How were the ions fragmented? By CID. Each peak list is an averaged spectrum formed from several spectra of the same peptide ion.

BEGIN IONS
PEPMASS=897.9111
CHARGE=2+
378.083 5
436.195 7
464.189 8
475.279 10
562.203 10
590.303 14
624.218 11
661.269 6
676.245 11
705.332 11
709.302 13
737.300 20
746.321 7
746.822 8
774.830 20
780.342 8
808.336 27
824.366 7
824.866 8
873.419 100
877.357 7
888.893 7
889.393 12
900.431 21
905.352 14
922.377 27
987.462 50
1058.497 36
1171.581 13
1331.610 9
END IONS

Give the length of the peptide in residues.
17 residues in total.

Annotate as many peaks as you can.
475.279 = y5 | 590.303 = y6 +D | 705.332 = y7 +D | 873.419 = y9 +PA | 987.462 = y10 +N | 1058.497 = y11 +A | 1171.581 = y12 +L | 1331.610 = y13 +C[Carbamidomethyl] | 746.321 = y14++ +C[Carbamidomethyl] | 774.830 = y15++ +G | 824.366 = y16++ +V | 464.189 = b4 | 624.218 = b5 +C[Carbamidomethyl] | 737.300 = b6 +L | 808.336 = b7 +A | 922.377 = b8 +N | 905.352 = b8-NH3 | 436.195 = a4 | 709.302 = a6 | 780.342 = a7 | 888.893 = precursor-H2O++ | 889.393 = precursor-NH3++ | 378.083 = internal-GC[Carbamidomethyl]C[Carbamidomethyl] | 746.822 = y14++ isotope | 824.866 = y16++ isotope

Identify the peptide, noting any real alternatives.
1. FVGC[Carbamidomethyl]C[Carbamidomethyl]LANPADDGTGIK	confident

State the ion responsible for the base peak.
The identity of the m/z 873.419 peak is y9: the last 9 residues (PADDGTGIK), charge 1+.